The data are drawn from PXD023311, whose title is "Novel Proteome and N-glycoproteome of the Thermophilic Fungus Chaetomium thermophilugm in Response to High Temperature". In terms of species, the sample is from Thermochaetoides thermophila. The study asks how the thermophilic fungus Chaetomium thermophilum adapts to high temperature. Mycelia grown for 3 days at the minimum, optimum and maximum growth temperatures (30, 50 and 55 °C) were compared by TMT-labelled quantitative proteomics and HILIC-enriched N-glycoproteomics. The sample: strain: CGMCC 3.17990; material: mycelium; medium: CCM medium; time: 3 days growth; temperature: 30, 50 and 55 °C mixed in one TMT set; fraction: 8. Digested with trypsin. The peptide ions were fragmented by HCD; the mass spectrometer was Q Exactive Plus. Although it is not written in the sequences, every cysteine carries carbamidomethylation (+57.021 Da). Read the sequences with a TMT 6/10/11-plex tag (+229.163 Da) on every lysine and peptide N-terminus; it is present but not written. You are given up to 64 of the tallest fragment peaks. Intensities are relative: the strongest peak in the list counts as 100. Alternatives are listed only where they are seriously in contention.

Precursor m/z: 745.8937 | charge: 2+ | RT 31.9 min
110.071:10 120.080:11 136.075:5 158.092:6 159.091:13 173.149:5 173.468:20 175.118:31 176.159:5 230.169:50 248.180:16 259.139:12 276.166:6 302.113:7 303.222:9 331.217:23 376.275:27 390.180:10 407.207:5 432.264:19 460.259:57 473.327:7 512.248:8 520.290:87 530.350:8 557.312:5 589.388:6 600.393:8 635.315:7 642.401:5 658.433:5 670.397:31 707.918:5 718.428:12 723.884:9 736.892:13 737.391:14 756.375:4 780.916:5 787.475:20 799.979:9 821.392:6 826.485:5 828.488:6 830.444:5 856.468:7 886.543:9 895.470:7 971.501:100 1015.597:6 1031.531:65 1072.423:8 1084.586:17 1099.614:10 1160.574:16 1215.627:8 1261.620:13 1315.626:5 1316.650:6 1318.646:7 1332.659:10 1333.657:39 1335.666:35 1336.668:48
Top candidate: TEPLWDIMTR [0.99]
PTMs: only the fixed ones | Theoretical neutral mass: 1489.7802 Da | Precursor error: -4.9 ppm | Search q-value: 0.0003 | Protein: Uncharacterized protein (CTHT_0008470, G0S023) | Residues: 547-556 | Measured neutral mass: 1489.773 Da
Identified fragments: 971.501 (b6), 520.290 (y4), 1031.531 (y8), 460.259 (b2), 230.169 (whole tag), 175.118 (y1), 670.397 (b4), 331.217 (b1), 432.264 (a2), 1084.586 (b7), 1160.574 (y9), 737.391 (parent-H2O 2+ M+1), 159.091 (imm W), 736.892 (parent-H2O 2+), 259.139 (y2-NH3), 390.180 (y3-NH3), 303.222 (a1), 512.248 (int PLWD), 1215.627 (b8), 302.113 (int WD), 635.315 (y5), 856.468 (b5), 276.166 (y2), 158.092 (y1-NH3), 821.392 (y6), 557.312 (b3), 407.207 (y3), 642.401 (a4), 756.375 (int PLWDIM)